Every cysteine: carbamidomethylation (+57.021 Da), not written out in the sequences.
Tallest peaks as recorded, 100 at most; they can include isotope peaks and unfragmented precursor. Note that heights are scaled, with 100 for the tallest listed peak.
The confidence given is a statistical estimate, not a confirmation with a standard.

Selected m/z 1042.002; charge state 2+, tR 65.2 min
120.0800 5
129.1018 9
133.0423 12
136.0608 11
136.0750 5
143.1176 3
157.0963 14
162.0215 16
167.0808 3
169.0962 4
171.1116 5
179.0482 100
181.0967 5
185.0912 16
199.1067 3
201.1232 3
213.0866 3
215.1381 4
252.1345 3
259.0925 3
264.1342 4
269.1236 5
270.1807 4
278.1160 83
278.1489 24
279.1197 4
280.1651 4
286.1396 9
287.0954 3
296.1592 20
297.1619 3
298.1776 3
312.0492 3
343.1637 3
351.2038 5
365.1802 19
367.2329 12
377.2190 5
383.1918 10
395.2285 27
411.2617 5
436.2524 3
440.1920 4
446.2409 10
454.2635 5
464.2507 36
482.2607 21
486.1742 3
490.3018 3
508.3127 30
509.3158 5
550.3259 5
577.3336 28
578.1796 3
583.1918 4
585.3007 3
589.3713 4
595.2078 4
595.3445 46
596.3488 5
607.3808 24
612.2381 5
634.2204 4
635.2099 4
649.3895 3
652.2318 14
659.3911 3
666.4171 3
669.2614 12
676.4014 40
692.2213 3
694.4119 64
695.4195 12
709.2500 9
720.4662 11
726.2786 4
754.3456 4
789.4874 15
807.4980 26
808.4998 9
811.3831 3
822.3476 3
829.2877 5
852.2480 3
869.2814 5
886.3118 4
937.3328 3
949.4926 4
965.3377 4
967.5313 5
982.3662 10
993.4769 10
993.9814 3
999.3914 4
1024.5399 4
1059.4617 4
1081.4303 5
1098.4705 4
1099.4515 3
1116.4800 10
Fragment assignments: 133.0423: imm. C(cam); 143.1176: int(GL-CO); 157.0963: a2; 167.0808: b2-H2O; 171.1116: int(GL); 179.0482: y1; 181.0967: int(PT-H2O); 185.0912: b2; 199.1067: int(PT); 201.1232: int(TV); 264.1342: b3-H2O; 269.1236: int(PGN); 270.1807: int(GLV); 278.1160: y2; 278.1489: int(PPT-H2O); 279.1197: y2 13C; 280.1651: int(PTV-H2O); 286.1396: int(DGL); 296.1592: int(PPT); 297.1619: int(PPT) 13C; 298.1776: int(PTV); 343.1637: int(GDGL); 365.1802: b4-H2O; 383.1918: b4; 395.2285: int(PPTV); 411.2617: int(PTVL); 454.2635: a5; 464.2507: b5-H2O; 482.2607: b5; 508.3127: int(PPTVL); 509.3158: int(PPTVL) 13C; 577.3336: b6-H2O; 595.3445: b6; 596.3488: b6 13C; 607.3808: int(PPTVLV); 666.4171: a7; 676.4014: b7-H2O; 694.4119: b7; 695.4195: b7 13C; 789.4874: b8-H2O; 807.4980: b8; 808.4998: b8 13C; 967.5313: b9; 1024.5399: b10; 1059.4617: y11; 1098.4705: y12-H2O; 1099.4515: y12-NH3; 1116.4800: y12
Peptide call: SPPTVLVICGPGNNGGDGLVC [99%]
Modifications: only the fixed ones
Theoretical neutral mass: 2081.9874 Da
Measured neutral mass: 2081.989 Da
Cleavage: one end was not made by the enzyme
Order not shown by the fragments: S1-P2, P3-T4, P11-L19

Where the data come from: Sample species: Mus musculus. Sample details: extract: phosphopeptides (titanium dioxide enrichment). The peptides come from proteins digested with trypsin. The data come from Q Exactive.